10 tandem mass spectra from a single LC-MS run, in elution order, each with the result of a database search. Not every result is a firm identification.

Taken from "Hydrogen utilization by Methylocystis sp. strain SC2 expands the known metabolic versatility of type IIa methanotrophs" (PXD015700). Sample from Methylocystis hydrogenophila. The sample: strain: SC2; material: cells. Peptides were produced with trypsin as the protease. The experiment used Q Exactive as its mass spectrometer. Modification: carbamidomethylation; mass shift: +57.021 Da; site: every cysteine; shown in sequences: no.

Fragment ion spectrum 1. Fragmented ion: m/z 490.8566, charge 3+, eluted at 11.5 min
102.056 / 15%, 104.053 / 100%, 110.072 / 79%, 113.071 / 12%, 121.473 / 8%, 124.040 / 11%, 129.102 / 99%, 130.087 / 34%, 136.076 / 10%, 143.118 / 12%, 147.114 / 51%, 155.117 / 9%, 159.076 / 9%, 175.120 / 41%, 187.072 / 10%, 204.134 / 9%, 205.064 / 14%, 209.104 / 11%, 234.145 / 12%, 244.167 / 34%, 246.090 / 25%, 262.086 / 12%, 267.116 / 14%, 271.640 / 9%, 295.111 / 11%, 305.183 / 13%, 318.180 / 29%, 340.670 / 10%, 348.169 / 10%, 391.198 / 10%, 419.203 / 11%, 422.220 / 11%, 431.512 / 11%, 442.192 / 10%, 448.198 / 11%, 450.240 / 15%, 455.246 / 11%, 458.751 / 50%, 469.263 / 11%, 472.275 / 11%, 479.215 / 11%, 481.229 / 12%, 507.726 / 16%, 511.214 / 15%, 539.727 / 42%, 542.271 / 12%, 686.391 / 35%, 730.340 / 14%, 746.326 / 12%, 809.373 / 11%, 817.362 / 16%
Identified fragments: none made
Candidates: not identified

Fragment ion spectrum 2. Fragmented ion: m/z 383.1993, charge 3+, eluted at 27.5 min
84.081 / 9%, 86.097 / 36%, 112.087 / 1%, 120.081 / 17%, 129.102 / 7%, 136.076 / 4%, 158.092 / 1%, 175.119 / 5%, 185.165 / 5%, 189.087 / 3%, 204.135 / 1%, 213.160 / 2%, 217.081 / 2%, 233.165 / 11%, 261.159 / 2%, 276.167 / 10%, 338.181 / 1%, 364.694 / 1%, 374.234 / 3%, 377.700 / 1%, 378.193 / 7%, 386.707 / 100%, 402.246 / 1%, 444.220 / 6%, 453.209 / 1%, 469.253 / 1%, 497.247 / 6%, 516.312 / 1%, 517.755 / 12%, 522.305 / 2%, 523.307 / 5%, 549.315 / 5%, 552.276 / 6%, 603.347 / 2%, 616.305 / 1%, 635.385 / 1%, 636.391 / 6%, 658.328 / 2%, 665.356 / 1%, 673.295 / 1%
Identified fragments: y1 (175.119); y2 (276.167); y6 2+ (338.181); y7 2+ (386.707); y8 2+ (444.220); y9 2+ (517.755); b2 (261.159); y1-NH3 (158.092); y6-NH3 (658.328); y7-H2O 2+ (377.700); y7-NH3 2+ (378.193); a2 (233.165); int(PGRGE) (497.247); immonium L/I (86.097); immonium R-NH3 (112.087); immonium F (120.081)
Candidates: {"LFDPGRGETR": "95%"}
Theoretical neutral mass: 1146.5782 Da | Protein match: Aspartyl/glutamyl-tRNA(Asn/Gln) amidotransferase subunit B (gatB, A0ABX6EMG2)

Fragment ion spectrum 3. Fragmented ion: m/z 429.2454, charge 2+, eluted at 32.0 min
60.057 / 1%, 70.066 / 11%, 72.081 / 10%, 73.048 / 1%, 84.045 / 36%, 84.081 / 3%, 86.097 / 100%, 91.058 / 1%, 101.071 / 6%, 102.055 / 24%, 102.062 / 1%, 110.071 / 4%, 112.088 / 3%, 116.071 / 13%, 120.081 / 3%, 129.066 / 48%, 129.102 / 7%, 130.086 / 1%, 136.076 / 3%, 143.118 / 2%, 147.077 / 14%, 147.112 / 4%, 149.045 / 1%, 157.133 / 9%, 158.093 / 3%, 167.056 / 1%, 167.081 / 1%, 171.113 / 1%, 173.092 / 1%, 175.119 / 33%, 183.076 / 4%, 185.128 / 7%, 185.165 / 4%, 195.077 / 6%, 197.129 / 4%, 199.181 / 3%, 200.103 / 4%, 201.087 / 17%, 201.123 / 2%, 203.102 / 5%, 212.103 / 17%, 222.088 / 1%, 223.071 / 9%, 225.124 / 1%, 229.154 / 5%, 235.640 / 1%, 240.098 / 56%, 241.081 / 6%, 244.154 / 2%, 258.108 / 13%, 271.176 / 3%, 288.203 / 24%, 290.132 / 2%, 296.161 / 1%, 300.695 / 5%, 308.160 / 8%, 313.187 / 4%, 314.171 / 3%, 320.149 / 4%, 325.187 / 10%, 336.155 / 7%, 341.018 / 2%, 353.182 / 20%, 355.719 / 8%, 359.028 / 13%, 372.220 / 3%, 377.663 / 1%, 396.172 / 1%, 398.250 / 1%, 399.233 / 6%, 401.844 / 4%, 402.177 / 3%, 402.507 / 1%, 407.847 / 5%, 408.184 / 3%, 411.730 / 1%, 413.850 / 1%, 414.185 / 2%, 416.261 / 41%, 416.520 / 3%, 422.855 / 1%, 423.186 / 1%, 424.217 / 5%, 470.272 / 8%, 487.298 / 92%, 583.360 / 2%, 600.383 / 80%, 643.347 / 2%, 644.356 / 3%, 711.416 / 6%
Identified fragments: y1 (175.119); y2 (288.203); y3 (416.261); y4 (487.298); y4 2+ (244.154); y5 (600.383); y5 2+ (300.695); b2 (258.108); y1-NH3 (158.093); y2-NH3 (271.176); y3-H2O (398.250); y3-NH3 (399.233); y4-NH3 (470.272); y4-NH3 2+ (235.640); y5-NH3 (583.360); y6-NH3 (711.416); b2-H2O (240.098); b2-NH3 (241.081); b3-H2O (353.182); b4-H2O (424.217); a1 (102.055); int(LA-CO) (157.133); int(LA) (185.128); int(AQ) (200.103); int(QLA) (313.187); immonium E-H2O (84.045); immonium L/I (86.097); immonium Q (101.071); immonium R-NH3 (112.088)
Candidates: {"EQLAQLR": "90%"}
Theoretical neutral mass: 856.4767 Da

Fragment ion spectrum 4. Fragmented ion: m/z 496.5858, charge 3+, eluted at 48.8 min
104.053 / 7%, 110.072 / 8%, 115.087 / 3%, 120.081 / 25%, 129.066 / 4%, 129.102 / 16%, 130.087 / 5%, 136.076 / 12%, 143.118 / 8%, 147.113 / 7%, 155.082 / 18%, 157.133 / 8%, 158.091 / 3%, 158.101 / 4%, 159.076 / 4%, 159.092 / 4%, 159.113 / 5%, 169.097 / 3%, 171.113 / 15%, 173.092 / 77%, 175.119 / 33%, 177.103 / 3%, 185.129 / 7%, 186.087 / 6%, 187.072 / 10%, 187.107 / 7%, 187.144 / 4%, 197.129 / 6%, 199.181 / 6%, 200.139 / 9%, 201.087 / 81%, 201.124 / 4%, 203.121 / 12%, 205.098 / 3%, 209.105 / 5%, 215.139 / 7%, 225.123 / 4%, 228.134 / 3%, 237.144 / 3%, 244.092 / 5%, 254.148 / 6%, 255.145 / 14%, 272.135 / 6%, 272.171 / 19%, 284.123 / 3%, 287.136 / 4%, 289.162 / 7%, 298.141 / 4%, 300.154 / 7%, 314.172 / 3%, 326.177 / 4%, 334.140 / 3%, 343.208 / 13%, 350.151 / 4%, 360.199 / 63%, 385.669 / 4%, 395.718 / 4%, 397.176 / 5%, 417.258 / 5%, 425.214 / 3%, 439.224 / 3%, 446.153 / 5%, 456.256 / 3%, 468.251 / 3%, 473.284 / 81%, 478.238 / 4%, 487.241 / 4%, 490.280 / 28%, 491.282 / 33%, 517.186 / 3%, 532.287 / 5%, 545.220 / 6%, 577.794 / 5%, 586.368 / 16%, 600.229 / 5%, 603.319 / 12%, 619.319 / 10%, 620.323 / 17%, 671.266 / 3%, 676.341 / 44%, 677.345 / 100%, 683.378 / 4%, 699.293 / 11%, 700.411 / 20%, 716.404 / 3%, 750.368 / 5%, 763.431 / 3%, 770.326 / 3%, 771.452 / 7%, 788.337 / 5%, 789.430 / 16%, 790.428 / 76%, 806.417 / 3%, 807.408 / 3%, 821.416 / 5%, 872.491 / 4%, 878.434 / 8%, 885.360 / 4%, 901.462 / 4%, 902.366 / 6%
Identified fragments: none made
Candidates: no confident match
Some peaks fit a peptide that may have been co-isolated: AELGEFAPR/2 at m/z 495.26, with y1 (175.119); b2 (201.087); y2 (272.171); b3 (314.172); y3 (343.208); y4 (490.280); y5 (619.319); y6 (676.341); y7 (789.430)

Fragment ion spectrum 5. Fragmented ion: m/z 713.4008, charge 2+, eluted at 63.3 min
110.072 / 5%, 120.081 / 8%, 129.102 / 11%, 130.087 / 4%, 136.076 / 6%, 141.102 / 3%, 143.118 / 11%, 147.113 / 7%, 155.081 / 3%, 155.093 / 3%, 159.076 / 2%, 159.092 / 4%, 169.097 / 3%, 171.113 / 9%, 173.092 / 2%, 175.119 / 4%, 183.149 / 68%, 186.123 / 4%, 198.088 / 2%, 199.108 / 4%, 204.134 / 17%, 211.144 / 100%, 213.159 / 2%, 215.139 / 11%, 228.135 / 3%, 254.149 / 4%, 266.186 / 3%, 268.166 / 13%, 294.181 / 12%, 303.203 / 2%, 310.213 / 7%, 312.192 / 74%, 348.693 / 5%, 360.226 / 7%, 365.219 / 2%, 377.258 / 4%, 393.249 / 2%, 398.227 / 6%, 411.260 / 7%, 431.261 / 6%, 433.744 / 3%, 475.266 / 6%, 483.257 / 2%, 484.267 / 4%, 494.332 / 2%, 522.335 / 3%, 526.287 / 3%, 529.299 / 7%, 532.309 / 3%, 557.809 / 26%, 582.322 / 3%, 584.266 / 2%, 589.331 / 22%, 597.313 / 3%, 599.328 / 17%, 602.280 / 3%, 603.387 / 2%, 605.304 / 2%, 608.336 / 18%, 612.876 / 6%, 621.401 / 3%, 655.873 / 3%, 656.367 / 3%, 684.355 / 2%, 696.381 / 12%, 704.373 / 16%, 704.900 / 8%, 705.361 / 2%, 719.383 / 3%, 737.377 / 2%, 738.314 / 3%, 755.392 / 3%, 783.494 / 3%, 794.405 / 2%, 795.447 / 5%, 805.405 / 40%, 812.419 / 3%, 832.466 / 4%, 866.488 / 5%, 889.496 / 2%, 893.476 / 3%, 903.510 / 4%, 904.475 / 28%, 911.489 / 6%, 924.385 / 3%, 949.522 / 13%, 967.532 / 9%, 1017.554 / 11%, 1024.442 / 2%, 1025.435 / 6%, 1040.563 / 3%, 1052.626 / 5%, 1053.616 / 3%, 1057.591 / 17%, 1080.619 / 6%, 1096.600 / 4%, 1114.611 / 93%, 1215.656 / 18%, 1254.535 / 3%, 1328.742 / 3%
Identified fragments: none made
Candidates: no confident match

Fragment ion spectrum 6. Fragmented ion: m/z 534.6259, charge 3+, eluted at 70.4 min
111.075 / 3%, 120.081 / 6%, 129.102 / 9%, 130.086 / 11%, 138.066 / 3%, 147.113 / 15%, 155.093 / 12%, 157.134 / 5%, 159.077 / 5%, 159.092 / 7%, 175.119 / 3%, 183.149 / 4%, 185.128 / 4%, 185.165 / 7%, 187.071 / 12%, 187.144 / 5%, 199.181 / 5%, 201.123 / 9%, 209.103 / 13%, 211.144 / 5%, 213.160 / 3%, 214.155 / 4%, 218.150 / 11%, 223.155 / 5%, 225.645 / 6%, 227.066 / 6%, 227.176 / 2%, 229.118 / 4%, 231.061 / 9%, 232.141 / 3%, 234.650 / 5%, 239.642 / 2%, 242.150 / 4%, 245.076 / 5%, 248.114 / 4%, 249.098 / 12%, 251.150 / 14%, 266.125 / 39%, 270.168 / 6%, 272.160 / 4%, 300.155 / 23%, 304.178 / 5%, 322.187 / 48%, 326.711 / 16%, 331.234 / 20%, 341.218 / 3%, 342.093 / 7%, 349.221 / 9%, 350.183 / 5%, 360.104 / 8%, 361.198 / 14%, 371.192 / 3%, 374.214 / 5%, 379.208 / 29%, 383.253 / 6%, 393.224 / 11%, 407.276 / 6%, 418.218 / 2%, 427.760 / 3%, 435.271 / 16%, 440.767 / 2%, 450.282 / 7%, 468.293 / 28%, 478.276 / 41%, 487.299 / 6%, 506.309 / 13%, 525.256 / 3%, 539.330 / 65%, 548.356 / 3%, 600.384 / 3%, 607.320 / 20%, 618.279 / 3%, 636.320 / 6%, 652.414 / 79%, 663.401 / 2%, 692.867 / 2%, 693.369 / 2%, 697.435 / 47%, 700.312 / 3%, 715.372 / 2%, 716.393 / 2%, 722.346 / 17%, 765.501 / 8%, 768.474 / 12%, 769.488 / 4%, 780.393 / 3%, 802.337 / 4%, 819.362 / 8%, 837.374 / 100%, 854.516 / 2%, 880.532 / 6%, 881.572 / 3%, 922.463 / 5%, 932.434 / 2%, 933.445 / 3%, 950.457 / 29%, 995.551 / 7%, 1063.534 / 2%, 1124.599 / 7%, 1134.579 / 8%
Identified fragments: none made
Candidates: unknown

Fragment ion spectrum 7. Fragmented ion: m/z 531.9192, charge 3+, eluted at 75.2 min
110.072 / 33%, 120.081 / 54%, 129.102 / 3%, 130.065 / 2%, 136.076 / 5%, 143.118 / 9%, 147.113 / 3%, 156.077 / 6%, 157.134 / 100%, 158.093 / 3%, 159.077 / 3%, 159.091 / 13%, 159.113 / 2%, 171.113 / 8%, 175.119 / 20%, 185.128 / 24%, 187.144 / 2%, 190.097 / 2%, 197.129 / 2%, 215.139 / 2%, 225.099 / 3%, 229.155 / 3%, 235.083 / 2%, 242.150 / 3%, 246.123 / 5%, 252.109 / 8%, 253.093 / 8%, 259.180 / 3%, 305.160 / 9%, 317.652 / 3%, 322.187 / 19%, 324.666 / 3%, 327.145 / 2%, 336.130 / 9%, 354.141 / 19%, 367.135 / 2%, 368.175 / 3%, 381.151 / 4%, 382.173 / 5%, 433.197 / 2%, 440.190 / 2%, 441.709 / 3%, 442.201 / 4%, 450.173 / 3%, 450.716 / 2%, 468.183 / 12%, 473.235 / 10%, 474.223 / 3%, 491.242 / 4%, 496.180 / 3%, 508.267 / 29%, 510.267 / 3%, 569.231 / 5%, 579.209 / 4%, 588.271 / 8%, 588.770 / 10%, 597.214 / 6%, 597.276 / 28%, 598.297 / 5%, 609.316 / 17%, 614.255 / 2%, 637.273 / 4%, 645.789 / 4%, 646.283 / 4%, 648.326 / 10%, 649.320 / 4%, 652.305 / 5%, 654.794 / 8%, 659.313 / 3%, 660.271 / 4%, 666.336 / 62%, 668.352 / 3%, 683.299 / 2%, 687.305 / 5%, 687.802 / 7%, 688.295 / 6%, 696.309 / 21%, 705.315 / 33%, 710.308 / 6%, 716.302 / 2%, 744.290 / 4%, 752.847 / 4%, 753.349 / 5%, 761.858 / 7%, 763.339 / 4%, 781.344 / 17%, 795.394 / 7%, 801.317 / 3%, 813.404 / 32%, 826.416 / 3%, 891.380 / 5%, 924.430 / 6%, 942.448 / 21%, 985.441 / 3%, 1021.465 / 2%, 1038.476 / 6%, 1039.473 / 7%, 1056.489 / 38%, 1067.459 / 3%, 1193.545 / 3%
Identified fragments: none made
Candidates: no peptide assigned

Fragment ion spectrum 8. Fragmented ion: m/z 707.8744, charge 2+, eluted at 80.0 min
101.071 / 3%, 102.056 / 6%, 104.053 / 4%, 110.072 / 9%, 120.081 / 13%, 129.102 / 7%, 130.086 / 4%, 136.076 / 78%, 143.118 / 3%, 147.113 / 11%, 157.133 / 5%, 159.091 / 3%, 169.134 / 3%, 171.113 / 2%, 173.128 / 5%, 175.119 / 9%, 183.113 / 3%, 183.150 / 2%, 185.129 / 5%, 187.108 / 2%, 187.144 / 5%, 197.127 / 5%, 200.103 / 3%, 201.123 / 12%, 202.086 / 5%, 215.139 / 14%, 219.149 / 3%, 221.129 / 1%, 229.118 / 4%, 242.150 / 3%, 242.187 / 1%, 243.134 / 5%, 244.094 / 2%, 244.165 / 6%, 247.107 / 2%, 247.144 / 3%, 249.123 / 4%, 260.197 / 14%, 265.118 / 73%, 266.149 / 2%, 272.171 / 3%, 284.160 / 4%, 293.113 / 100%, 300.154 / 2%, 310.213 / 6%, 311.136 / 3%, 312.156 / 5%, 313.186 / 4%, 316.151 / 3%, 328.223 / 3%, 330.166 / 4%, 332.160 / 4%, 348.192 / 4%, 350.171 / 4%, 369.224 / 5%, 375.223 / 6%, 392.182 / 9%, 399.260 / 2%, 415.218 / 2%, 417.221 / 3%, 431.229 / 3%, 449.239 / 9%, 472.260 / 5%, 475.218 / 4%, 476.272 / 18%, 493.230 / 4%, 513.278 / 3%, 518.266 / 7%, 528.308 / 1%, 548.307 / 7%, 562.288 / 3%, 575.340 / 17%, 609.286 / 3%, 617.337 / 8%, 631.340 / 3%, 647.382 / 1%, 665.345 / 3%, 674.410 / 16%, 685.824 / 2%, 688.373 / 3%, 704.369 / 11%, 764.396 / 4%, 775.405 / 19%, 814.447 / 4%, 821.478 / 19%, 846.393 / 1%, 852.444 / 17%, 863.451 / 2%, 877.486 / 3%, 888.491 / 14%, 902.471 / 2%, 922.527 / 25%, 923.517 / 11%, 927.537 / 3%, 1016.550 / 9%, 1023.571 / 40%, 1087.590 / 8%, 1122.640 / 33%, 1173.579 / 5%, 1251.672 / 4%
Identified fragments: none made
Candidates: unassigned

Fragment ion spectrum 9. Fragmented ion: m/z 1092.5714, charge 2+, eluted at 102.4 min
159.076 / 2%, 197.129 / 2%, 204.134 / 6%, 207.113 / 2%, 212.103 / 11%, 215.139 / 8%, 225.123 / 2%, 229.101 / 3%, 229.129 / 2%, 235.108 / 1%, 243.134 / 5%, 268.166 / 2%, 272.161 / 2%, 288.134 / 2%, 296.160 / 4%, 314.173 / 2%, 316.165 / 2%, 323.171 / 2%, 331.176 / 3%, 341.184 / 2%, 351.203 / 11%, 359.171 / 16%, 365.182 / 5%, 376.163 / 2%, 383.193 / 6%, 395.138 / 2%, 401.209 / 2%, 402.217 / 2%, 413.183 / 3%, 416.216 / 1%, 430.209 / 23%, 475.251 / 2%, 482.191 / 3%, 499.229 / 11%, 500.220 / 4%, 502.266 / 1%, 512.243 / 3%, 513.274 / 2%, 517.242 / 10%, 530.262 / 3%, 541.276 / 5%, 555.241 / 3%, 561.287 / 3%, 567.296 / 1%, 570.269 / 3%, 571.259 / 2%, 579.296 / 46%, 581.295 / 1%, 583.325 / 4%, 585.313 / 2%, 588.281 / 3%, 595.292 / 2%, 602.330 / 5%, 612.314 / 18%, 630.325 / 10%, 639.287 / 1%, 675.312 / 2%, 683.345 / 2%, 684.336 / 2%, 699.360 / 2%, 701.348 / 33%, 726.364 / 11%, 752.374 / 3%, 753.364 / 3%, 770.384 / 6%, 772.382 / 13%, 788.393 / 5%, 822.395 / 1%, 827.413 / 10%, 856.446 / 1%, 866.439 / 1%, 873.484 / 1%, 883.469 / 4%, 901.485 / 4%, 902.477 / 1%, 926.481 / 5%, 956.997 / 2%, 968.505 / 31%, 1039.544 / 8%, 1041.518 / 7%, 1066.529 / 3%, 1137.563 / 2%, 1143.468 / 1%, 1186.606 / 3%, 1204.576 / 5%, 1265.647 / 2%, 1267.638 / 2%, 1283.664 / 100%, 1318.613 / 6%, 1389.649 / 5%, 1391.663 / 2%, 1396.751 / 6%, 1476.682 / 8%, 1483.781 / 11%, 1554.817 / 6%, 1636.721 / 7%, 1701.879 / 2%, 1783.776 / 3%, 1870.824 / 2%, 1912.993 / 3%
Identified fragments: none made
Candidates: unassigned

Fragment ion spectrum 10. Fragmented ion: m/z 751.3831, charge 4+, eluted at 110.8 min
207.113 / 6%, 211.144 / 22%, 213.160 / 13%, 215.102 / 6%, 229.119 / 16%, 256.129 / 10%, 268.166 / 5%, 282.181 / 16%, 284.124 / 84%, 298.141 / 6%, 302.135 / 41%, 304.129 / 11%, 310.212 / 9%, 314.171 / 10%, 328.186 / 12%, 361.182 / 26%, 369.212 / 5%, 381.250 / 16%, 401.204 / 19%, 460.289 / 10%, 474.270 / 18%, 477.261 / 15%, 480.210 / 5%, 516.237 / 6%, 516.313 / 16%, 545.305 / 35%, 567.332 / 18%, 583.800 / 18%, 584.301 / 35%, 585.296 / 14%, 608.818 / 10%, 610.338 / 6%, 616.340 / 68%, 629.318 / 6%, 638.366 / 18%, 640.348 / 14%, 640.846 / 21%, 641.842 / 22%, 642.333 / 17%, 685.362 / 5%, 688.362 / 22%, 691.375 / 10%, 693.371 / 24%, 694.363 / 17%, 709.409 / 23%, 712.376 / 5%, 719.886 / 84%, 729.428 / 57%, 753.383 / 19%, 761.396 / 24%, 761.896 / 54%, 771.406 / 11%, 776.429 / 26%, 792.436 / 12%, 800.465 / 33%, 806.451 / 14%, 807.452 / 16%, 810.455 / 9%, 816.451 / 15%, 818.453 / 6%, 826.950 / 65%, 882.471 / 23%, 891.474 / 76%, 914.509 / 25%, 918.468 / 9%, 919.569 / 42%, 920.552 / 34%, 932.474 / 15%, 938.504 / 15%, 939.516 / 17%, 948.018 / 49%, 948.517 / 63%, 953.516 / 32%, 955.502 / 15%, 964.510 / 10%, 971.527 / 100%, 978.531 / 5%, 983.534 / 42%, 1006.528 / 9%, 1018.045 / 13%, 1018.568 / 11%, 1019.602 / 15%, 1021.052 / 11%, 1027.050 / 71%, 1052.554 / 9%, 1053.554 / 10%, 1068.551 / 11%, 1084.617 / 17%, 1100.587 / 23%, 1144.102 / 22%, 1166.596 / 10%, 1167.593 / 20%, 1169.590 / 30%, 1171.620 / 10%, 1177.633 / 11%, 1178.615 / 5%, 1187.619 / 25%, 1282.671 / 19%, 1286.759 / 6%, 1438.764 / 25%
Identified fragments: none made
Candidates: not identified